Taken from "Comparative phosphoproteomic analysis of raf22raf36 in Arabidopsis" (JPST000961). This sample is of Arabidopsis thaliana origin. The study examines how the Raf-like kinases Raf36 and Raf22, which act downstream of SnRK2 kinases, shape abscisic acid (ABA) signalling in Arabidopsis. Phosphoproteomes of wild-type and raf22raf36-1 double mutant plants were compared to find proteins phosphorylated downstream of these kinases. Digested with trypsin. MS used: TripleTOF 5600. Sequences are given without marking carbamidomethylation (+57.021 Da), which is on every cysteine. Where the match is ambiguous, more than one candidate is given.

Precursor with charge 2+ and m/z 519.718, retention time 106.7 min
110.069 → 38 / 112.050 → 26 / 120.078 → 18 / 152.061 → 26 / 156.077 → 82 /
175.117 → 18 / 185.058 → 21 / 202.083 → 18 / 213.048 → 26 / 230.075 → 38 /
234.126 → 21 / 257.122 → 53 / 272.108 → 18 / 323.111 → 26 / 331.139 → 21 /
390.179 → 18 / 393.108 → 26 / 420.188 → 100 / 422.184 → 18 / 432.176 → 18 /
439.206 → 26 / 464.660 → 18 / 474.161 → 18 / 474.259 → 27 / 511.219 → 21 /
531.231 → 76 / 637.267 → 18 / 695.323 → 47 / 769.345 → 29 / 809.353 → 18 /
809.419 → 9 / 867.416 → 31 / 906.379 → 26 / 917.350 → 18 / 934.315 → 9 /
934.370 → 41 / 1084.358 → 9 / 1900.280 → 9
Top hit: NDNFQYTH, near certain
Modifications: none
Formula: C45H59N13O16
Matched intensity: 46%
Source protein: Oxysterol-binding protein-related protein 3C (ORP3C, Q93Y40)
Residues: 325-332
Measured neutral mass: 1037.421 Da
Cleavage: one end was not made by the enzyme
Order not fixed by the main ion series: N1-D2, F4-Q5
Peak labels: 110.07 [immonium H]; 120.08 [immonium F]; 156.08 [y1]; 202.08 [a2]; 213.05 [b2-NH3]; 230.08 [b2]; 257.12 [y2]; 390.18 [int(NFQ)]; 420.19 [y3]; 474.16 [b4-NH3]; 695.32 [y5]; 809.35 [y6]; 906.38 [y7-H2O]